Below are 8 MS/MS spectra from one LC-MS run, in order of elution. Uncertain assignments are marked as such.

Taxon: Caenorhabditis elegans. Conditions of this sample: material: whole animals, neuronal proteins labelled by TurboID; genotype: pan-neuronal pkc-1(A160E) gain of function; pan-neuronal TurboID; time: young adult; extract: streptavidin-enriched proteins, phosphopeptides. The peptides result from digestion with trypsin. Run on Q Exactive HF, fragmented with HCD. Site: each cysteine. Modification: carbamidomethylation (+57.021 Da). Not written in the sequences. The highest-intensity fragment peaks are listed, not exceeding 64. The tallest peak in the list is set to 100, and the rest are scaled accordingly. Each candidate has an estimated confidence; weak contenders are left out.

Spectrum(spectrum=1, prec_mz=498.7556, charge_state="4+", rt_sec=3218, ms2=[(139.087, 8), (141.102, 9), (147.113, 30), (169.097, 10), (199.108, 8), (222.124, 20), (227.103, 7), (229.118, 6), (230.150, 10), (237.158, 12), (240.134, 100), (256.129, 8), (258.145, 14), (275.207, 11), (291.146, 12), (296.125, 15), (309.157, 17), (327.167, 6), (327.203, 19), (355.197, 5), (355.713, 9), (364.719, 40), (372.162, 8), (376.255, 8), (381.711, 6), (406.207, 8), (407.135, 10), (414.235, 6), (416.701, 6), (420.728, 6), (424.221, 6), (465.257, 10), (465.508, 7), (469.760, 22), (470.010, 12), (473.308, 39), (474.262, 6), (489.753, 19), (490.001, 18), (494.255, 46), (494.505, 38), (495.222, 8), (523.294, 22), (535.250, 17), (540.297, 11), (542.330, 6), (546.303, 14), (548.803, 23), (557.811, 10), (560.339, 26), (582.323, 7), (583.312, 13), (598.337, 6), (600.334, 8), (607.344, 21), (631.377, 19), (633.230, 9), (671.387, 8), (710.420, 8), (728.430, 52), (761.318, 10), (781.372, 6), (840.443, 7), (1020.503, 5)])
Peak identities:
147.113 → y1
275.207 → y2
376.255 → y3
473.308 → y4
237.158 → y4^2
560.339 → y5
258.145 → b2
355.197 → b3
542.330 → y5-H2O
240.134 → b2-H2O
169.097 → b3-H2O^2
424.221 → b4-H2O
840.443 → b8-NH3
420.728 → b8-NH3^2
230.150 → a2
327.203 → a3
474.262 → p-H3PO4^4
494.255 → p-H2O^4
494.505 → p-NH3^4
199.108 → int(PT)
227.103 → int(EP)
414.235 → int(SPTK)
600.334 → int(PSTSVK)
Ranked matches: {"KEPSTSVKPVS[Phospho]DPSPTKK": "40%", "KEPSTSVKPVSDPS[Phospho]PTKK": "20%", "KEPS[Phospho]TSVKPVSDPSPTKK": "15%", "KEPSTS[Phospho]VKPVSDPSPTKK": "10%"}
Same sequence; the site is what is uncertain.
Taxon: Caenorhabditis elegans
Precursor neutral mass: 1990.993 Da

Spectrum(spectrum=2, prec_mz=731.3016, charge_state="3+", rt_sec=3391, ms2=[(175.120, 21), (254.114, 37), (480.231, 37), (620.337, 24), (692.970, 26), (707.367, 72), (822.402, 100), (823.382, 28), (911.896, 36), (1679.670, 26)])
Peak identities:
175.120 → y1
620.337 → y6
707.367 → y7
822.402 → y8
480.231 → y9^2
911.896 → y17^2
Ranked matches: {"T[Phospho]TSMDKNNSSSHDSSSGTLR": "30%", "TTS[Phospho]MDKNNSSSHDSSSGTLR": "30%", "TT[Phospho]SMDKNNSSSHDSSSGTLR": "15%", "TTSMDKNNS[Phospho]SSHDSSSGTLR": "10%"}
Same sequence; the site is what is uncertain.
Precursor neutral mass: 2190.883 Da

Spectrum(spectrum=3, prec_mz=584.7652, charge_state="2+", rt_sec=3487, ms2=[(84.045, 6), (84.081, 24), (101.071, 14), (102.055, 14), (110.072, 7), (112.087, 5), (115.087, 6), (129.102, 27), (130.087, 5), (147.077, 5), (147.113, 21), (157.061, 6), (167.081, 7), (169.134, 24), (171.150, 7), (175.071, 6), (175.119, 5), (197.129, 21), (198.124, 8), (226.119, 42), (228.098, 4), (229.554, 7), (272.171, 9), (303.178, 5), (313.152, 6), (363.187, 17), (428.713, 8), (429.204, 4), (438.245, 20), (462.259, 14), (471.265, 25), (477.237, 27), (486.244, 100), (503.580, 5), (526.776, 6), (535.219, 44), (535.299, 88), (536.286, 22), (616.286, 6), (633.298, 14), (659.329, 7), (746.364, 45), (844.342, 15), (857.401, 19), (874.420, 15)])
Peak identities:
147.113 → y1
363.187 → y3
462.259 → y4
844.342 → y8
197.129 → b2
129.102 → y1-H2O
130.087 → y1-NH3
746.364 → y8-H3PO4
874.420 → y9-H3PO4
486.244 → y10-H3PO4^2
169.134 → a2
84.045 → imm(E-H2O)
84.081 → imm(K-NH3)
101.071 → imm(Q)
102.055 → imm(E)
Ranked matches: {"VPQS[Phospho]AGSVSEK": "55%", "VPQSAGS[Phospho]VSEK": "45%"}
Same sequence; the site is what is uncertain.
Taxon: Caenorhabditis elegans
Precursor neutral mass: 1167.516 Da

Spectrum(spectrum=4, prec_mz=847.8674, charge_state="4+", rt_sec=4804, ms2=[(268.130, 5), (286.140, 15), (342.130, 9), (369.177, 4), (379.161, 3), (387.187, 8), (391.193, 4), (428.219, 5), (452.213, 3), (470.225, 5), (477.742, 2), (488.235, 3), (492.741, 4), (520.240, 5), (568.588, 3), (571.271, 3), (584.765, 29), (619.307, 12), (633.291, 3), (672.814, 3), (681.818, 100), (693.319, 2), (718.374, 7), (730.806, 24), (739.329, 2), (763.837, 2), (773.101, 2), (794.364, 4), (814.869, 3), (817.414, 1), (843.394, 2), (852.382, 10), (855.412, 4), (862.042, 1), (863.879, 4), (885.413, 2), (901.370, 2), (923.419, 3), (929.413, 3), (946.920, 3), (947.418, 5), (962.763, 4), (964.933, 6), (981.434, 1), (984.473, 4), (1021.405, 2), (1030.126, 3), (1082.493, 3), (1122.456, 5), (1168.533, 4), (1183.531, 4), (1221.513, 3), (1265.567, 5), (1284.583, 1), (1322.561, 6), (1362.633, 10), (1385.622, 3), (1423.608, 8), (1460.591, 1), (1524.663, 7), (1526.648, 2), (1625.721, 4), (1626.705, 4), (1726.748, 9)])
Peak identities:
391.193 → y3
520.240 → y4
619.307 → y5
718.374 → y6
428.219 → y7^2
984.473 → y8
492.741 → y8^2
1460.591 → y12
730.806 → y12^2
901.370 → y15^2
794.364 → b14^2
964.933 → b17^2
1168.533 → y10-H3PO4
584.765 → y10-H3PO4^2
1265.567 → y11-H3PO4
633.291 → y11-H3PO4^2
1362.633 → y12-H3PO4
681.818 → y12-H3PO4^2
739.329 → y13-H3PO4^2
852.382 → y15-H3PO4^2
286.140 → b3-H2O
387.187 → b4-H2O
488.235 → b5-H2O
342.130 → int(PED)
Ranked matches: {"TTTTTTTVTHEHFEPEDPPS[Phospho]DEHVVESER": "90%"}
Molecular formula: C139H211N38O59P
Error: -0.3 ppm
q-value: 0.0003
Taxon: Caenorhabditis elegans
Precursor neutral mass: 3387.440 Da

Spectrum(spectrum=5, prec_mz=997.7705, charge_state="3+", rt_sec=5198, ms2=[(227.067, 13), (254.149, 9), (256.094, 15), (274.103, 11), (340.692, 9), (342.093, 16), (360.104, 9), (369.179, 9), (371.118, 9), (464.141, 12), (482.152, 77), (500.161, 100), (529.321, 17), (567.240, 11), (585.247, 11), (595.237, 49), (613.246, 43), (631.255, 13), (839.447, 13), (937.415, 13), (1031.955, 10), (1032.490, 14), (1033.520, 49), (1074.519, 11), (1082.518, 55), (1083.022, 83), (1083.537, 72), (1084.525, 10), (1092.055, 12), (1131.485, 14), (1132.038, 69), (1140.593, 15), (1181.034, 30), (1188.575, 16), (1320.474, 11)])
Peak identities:
529.321 → y4
937.415 → y8
1320.474 → y11
1131.485 → y20^2
1181.034 → y21^2
360.104 → b3
631.255 → b6
839.447 → y8-H3PO4
1082.518 → y20-H3PO4^2
1132.038 → y21-H3PO4^2
1188.575 → y22-H3PO4^2
227.067 → b2-H2O
342.093 → b3-H2O
500.161 → b5-H2O
613.246 → b6-H2O
256.094 → int(DGT-H2O)
274.103 → int(DGT)
1083.022 → y20-H3PO4^2 isotope
Ranked matches: {"EDDGTIVTTTVTTSHISES[Phospho]PSGS[Phospho]PTRR": "45%", "EDDGTIVTTTVTTSHIS[Phospho]ESPSGS[Phospho]PTRR": "5%", "EDDGTIVTTTVTTS[Phospho]HISESPSGS[Phospho]PTRR": "5%", "EDDGTIVTTTVTTSHISES[Phospho]PS[Phospho]GSPTRR": "5%"}
Same sequence; the site is what is uncertain.
Precursor neutral mass: 2990.290 Da

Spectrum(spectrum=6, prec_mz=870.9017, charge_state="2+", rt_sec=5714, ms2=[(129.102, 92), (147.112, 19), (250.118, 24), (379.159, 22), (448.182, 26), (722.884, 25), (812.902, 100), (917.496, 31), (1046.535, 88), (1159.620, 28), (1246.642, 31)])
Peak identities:
147.112 → y1
917.496 → y8
1046.535 → y9
1159.620 → y10
1246.642 → y11
722.884 → y13^2
129.102 → y1-H2O
Ranked matches: {"[Acetyl]-SS[Phospho]PTSLEEDGDIKLK": "80%", "[Acetyl]-S[Phospho]SPTSLEEDGDIKLK": "10%"}
Same sequence; the site is what is uncertain.
Taxon: Caenorhabditis elegans
Precursor neutral mass: 1739.789 Da

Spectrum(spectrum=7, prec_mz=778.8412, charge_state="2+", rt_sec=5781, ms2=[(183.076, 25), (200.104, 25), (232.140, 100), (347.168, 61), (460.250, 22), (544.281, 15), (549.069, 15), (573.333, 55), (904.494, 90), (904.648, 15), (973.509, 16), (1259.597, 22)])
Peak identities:
232.140 → y2
347.168 → y3
460.250 → y4
573.333 → y5
904.494 → y8
200.104 → b2
973.509 → y9-H3PO4
544.281 → y10-H3PO4^2
1259.597 → y12-H3PO4
183.076 → b2-NH3
Ranked matches: {"AQGDNS[Phospho]PSFLIDGR": "99%"}
Molecular formula: C62H98N19O26P
Error: +0.7 ppm
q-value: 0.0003
Taxon: Caenorhabditis elegans
Precursor neutral mass: 1555.668 Da

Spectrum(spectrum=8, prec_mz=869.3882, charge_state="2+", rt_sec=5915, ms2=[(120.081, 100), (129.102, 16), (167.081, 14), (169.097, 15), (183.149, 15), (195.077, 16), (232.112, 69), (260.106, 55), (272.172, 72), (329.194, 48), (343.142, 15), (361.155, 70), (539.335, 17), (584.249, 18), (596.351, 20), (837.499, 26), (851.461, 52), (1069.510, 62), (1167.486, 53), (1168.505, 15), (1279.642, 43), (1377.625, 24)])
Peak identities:
272.172 → y2
1167.486 → y10
584.249 → y10^2
1377.625 → y12
260.106 → b2
361.155 → b3
1069.510 → y10-H3PO4
1279.642 → y12-H3PO4
343.142 → b3-H2O
232.112 → a2
Ranked matches: {"CVTPLPSENIMGS[Phospho]PR": "90%"}
Molecular formula: C69H117N20O26PS2
Error: -0.5 ppm
Taxon: Caenorhabditis elegans
Precursor neutral mass: 1736.762 Da